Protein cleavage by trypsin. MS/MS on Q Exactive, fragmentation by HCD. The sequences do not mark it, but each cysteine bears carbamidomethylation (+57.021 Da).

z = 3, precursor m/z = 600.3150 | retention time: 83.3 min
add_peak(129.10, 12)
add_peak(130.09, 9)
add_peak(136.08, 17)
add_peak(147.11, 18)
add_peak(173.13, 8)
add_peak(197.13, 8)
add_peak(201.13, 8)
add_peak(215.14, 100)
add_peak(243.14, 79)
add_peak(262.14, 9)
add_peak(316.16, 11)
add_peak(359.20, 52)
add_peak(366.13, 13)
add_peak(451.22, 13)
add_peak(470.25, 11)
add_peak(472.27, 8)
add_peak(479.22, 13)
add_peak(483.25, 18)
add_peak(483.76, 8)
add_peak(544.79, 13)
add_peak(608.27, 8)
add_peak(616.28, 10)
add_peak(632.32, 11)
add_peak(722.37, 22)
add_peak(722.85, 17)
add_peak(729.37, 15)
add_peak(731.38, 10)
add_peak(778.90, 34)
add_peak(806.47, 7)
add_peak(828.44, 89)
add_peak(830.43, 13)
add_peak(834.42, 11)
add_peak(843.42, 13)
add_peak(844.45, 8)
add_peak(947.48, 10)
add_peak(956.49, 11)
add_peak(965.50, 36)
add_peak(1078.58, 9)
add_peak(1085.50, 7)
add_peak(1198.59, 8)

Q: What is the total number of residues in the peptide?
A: 15 amino acid residues.

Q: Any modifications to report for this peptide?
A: No, there is none to report.

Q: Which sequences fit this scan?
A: IELSDYIHPVCLPDK - 99%

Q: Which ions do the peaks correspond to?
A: 129.10 (y1-H2O), 130.09 (y1-NH3), 136.08 (immonium Y), 147.11 (y1), 173.13 (internal LS-CO), 197.13 (internal PV), 201.13 (internal LS), 215.14 (a2), 243.14 (b2), 262.14 (y2), 359.20 (y3), 470.25 (internal PVCL), 472.27 (y4), 479.22 (internal LSDY), 483.25 (y8^2), 632.32 (y5), 722.37 (y12^2), 731.38 (y6), 778.90 (y13^2), 828.44 (y7), 843.42 (y14^2), 947.48 (y8-H2O), 965.50 (y8), 1078.58 (y9)

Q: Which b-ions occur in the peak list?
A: b2.

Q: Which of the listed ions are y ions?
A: y1, y2, y3, y4, y5, y6, y7, y8, y9, y12, y13 and y14.

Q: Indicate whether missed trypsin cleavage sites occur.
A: No.

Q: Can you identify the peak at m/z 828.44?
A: The peak at m/z 828.44 is y7: the last 7 residues (PVCLPDK), charge 1+.